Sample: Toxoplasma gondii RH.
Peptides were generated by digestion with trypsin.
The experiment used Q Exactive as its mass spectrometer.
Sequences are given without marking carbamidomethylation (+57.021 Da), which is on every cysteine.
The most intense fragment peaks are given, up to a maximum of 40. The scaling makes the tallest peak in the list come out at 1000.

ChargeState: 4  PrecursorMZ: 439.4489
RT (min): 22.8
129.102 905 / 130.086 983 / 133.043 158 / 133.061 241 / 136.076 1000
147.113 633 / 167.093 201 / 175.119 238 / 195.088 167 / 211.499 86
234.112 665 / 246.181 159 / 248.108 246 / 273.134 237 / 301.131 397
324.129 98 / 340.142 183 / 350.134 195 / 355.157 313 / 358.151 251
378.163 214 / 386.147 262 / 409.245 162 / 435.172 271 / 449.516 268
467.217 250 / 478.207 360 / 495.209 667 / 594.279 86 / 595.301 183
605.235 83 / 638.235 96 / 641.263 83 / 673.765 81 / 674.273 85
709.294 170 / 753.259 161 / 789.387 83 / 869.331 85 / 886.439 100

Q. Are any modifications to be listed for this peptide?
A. None.

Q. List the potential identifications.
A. HYGHVDCPGHADYVK, probability 0.99

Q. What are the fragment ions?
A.
mz,ion
129.102,y1-H2O
130.086,y1-NH3
133.043,imm(C(cam))
136.076,imm(Y)
147.113,y1
167.093,GH-CO internal
195.088,GH internal
246.181,y2
248.108,b4++
273.134,a2
301.131,b2
324.129,HAD internal
340.142,b3-H2O
350.134,ADY internal
355.157,b6++
358.151,b3
378.163,DYV internal
409.245,y3
435.172,b7++
449.516,b12+++
467.217,a4
478.207,PGHAD internal
495.209,b4
594.279,b5
595.301,y5
641.263,PGHADY internal
673.765,b12++
709.294,b6
789.387,y7
869.331,b7
886.439,y8

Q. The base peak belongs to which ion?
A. m/z: 136.076 | Ion: imm(Y) | Description: the immonium ion of tyrosine

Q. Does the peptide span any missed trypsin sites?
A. It has none.

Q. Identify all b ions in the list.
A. b2, b3, b4, b5, b6, b7 and b12.

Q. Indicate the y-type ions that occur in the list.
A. y1, y2, y3, y5, y7 and y8.